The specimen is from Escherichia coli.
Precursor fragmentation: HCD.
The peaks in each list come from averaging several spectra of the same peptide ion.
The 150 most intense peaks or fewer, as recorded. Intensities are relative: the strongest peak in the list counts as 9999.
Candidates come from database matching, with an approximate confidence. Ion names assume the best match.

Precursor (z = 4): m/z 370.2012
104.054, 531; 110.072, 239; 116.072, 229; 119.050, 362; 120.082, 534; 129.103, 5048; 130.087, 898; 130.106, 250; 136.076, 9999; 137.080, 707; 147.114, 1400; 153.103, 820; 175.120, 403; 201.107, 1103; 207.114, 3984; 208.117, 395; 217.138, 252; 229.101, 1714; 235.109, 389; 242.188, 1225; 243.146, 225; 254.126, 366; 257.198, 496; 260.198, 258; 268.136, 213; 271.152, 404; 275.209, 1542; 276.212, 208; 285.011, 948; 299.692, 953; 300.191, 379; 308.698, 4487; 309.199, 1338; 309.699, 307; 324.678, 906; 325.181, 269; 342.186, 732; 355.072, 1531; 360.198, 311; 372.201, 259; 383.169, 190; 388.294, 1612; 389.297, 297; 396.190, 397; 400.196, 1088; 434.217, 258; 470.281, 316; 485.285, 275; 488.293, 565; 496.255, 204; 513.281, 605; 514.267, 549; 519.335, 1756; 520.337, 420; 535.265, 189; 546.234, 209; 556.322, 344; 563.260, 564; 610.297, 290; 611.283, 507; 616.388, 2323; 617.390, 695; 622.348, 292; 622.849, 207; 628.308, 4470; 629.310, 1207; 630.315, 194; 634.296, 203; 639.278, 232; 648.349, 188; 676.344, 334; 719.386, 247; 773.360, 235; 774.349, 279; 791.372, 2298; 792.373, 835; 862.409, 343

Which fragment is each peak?
| m/z | ion |
|---|---|
| 147.114 | y1 |
| 275.209 | y2 |
| 388.294 | y3 |
| 519.335 | y4 |
| 616.388 | y5 |
| 308.698 | y5 2+ |
| 622.348 | y10 2+ |
| 235.109 | b2 |
| 634.296 | b5 |
| 862.409 | b7 |
| 129.103 | y1-H2O |
| 130.087 | y1-NH3 |
| 257.198 | y2-H2O |
| 556.322 | y9-H2O 2+ |
| 207.114 | a2 |
| 201.107 | int. PM-CO |
| 229.101 | int. PM |
| 242.188 | int. IK |
| 271.152 | int. NR |
| 342.186 | int. PMI |
| 400.196 | int. NRE |
| 434.217 | int. YNR |
| 470.281 | int. PMIK |
| 513.281 | int. NREL |
| 514.267 | int. RELD |
| 563.260 | int. YNRE |
| 104.054 | immonium M |
| 136.076 | immonium Y |
| 130.106 | y1-H2O 13C |
| 137.080 | immonium Y 13C |
| 208.117 | a2 13C |
| 276.212 | y2 13C |
| 309.199 | y5 2+ 13C |
| 309.699 | y5 2+ 13C2 |
| 389.297 | y3 13C |
| 520.337 | y4 13C |
| 617.390 | y5 13C |
| 622.849 | y10 2+ 13C |

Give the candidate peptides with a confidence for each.
- AYNRELDPMIKK | 0.99

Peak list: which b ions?
b2, b5 and b7.

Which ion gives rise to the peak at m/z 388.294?
You are looking at y3 at m/z 388.294, which corresponds to the last 3 residues (IKK), charge 1+.

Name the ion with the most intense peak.
The ion immonium Y gives the peak at m/z 136.076; it corresponds to the immonium ion of tyrosine.

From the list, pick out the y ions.
y1, y2, y3, y4, y5 and y10.